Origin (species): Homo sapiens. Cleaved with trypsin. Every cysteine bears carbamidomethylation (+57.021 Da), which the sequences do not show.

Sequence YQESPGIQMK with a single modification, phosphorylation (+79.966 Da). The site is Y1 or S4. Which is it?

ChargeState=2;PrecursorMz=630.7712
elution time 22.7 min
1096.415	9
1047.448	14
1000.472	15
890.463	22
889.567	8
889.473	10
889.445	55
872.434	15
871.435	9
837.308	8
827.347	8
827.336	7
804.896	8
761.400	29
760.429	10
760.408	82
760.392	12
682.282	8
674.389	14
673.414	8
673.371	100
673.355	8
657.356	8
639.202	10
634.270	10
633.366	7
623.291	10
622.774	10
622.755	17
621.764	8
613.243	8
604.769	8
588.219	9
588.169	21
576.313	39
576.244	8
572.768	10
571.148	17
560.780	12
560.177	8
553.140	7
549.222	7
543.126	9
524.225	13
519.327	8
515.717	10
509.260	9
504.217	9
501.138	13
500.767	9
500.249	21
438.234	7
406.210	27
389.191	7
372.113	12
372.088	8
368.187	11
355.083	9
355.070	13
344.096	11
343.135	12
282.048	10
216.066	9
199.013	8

The site that agrees with b(3) at 501.138, y(7) at 760.408 and y(8) at 889.445 is Y1 and not S4. So it is Y1: Y(ph)QESPGIQMK.

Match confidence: 99%
Peak assignments: y(6) = 673.371, y(7) = 760.408, y(8) = 889.445, y(5) = 576.313, y(3) = 406.210, b(4) = 588.169, y(9)-H2O²⁺ = 500.249, b(4)-NH3 = 571.148, y(8)-NH3 = 872.434, y(9)-NH3 = 1000.472, b(3) = 501.138, b(2)-NH3 = 355.070, a(2) = 344.096, y(8)-H2O = 871.435, y(9)²⁺ = 509.260, b(9)-H2O = 1096.415, a(4) = 560.177, b(2) = 372.088, prec-H2O²⁺ = 621.764, b(7)-H2O = 837.308, y(3)-NH3 = 389.191